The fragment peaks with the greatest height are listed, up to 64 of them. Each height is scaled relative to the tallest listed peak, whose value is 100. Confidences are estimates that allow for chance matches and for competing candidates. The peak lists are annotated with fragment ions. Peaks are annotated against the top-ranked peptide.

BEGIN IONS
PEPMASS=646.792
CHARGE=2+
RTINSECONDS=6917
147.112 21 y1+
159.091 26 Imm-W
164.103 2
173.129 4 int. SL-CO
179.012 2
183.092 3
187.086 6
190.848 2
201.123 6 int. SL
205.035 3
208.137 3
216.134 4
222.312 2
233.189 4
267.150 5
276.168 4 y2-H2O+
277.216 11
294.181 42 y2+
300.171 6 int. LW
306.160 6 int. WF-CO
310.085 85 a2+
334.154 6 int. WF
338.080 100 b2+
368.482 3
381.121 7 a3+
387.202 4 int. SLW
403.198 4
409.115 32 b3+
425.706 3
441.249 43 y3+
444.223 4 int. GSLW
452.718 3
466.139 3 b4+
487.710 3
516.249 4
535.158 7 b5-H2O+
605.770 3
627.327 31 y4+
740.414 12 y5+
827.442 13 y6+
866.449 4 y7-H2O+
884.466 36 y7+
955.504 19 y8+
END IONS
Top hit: C(triox)WAGSLWFFK (confidence 0.85); something unlisted (confidence 0.15)
Modified residues: trioxidation on C1
Calculated monoisotopic mass: 1291.5696 Da
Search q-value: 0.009
Organism: Rattus norvegicus
Neutral mass: 1291.569 Da
Stretches of unproven order: C1-W2

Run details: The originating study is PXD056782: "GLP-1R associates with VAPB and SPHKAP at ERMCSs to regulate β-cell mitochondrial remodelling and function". The sample was taken from Rattus norvegicus. Sample conditions: material: beta cell line (insulinoma cells); extract: anti-FLAG co-immunoprecipitate, on-bead tryptic digest. Digested with trypsin. Fragment spectra were generated by HCD and measured on Q Exactive.